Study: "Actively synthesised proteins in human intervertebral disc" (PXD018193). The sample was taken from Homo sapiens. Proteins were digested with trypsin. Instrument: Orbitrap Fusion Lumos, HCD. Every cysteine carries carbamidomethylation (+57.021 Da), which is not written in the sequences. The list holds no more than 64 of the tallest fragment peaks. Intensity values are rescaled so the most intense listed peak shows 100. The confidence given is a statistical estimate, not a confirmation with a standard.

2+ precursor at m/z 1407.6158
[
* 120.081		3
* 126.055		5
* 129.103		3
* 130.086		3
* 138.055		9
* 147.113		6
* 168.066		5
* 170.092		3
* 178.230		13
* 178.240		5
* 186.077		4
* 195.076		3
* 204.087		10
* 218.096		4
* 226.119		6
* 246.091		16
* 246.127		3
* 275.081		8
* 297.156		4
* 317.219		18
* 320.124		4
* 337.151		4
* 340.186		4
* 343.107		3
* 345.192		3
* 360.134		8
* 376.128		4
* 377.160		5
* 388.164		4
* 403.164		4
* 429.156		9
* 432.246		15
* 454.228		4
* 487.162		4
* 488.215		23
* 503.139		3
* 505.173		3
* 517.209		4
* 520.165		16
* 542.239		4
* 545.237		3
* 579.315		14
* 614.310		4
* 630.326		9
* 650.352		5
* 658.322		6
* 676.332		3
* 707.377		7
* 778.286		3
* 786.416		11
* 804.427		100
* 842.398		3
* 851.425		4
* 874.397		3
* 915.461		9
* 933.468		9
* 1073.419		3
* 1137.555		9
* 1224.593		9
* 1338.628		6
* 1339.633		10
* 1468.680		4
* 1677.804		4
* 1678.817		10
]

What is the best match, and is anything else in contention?
#1 NMNCIEM(+15.99)GGNPLENSGFEPGAFDGLK | 0.99

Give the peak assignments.
147.11	y1 +K
317.22	y3 +GL
432.25	y4 +D
579.32	y5 +F
650.35	y6 +A
707.38	y7 +G
804.43	y8 +P
933.47	y9 +E
1137.56	y11 +GF
1224.59	y12 +S
1338.63	y13 +N
1677.80	y16 +PLE
246.09	b2 +NM
360.13	b3 +N
520.17	b4 +C
129.10	y1-H2O
130.09	y1-NH3
786.42	y8-H2O
915.46	y9-H2O
343.11	b3-NH3
503.14	b4-NH3
1073.42	b10-CH4SO
218.10	a2
226.12	internal PGA
275.08	internal NC
320.12	internal FDG
340.19	internal PLE
376.13	internal M(+15.99)GGN
388.16	internal NCI
403.16	internal CIE
454.23	internal NPLE
488.22	internal PGAFD
517.21	internal NCIE
545.24	internal PGAFDG
120.08	F immonium
1339.63	y13 M+1

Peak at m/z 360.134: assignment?
Ion: b3. m/z: 360.134. Corresponds to the first 3 residues (NMN), charge 1+.

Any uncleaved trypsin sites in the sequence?
No missed cleavages.

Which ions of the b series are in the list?
b2, b3 and b4.